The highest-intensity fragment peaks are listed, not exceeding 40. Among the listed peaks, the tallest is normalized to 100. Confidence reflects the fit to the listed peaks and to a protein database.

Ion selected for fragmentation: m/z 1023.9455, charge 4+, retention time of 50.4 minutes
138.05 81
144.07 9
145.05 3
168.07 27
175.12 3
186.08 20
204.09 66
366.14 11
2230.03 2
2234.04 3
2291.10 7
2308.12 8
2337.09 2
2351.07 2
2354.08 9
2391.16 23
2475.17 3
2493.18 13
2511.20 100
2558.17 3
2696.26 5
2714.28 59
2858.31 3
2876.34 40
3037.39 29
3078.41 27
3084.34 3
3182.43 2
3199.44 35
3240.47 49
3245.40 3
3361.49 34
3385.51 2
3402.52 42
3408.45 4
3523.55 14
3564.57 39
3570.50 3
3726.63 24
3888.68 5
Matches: none found
Precursor neutral mass: 4091.753 Da

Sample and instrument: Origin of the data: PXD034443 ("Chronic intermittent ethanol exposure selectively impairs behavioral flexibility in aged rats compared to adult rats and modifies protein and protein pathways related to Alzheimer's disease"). Taxonomy: Rattus norvegicus. Recorded for this sample: material: hippocampus; time: young adult (8 weeks old at start); tmt mix: ethanol gavage and water gavage rats; fraction: 3. Protease: trypsin. What were the spectra measured on? Q Exactive HF.